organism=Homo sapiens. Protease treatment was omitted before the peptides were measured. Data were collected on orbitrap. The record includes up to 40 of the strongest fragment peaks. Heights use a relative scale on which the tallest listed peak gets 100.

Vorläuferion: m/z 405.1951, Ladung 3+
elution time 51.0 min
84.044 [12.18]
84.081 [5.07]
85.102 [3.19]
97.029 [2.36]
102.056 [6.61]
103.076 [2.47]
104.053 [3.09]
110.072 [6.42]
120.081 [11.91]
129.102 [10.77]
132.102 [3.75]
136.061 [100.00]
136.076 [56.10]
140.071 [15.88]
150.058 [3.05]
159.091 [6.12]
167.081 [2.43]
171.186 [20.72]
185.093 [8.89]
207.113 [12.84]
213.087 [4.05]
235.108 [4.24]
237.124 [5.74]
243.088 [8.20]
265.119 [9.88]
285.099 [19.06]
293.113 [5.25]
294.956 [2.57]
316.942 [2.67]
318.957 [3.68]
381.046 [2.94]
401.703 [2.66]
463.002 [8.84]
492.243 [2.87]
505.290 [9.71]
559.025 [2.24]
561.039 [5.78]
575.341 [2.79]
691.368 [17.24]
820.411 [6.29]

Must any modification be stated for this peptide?
Modifications to report: none.

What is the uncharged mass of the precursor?
1212.563 Da. Working: subtract the proton mass 1.00728 from the m/z, then multiply by 3.

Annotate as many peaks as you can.
  150.058 y1 +M
  505.290 y4 +ARK
  691.368 y5 +W
  820.411 y6 +E
  492.243 y7^2 +Y
  401.703 y6-H2O^2
  213.087 b2-H2O
  102.056 a1
  84.044 imm(E-H2O)
  84.081 imm(K-NH3)
  104.053 imm(M)
  136.076 imm(Y)
  159.091 imm(W)

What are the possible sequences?
ETYEWARKM 99%

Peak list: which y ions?
y1, y4, y5, y6 and y7.

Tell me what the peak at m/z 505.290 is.
The m/z 505.290 peak is y4, meaning the last 4 residues (ARKM), charge 1+.

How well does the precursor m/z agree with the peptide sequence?
Against the calculated m/z of 405.1939, the error is +3.1 ppm.